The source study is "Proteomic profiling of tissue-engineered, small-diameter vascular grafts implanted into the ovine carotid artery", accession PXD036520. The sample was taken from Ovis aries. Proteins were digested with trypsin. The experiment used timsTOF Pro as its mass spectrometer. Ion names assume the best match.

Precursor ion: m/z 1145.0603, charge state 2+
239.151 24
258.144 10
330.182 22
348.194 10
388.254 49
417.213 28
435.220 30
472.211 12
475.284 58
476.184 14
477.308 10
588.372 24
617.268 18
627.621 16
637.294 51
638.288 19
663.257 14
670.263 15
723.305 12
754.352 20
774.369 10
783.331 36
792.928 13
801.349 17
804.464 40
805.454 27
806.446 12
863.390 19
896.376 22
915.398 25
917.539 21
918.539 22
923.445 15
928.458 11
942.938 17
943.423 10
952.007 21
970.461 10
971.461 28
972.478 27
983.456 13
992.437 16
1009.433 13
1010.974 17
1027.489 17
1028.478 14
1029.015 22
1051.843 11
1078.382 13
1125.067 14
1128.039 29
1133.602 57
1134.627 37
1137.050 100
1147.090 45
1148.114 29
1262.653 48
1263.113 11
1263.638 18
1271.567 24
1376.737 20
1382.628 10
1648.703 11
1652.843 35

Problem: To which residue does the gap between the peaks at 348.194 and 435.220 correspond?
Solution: The difference is 87.026, which corresponds to serine (S), residue mass 87.032.

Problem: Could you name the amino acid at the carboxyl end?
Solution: Residue: lysine (K).

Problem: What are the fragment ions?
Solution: y4 at 475.284, y10 at 1133.602, b6 at 637.294, y3 at 388.254, y11 at 1262.653, y14 at 1652.843, b4 at 435.220, b4-H2O at 417.213, y17^2 at 971.461, y5 at 588.372, b11 at 1271.567, b3-H2O at 330.182, b8-H2O at 896.376, y8 M+1 at 918.539, y8 at 917.539, b9 at 1027.489, b3 at 348.194, y2-NH3 at 258.144

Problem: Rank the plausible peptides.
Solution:
- FSISSDYNLEDTLSELSIQK, probability 99%

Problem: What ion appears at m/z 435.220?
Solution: The identity of the m/z 435.220 peak is b4: the first 4 residues (FSIS), charge 1+.

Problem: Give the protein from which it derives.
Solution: Serpin domain-containing protein (JEQ12_008024, A0A835ZYK2), residues 312 to 331 (not unique: other genes encoding it, 2).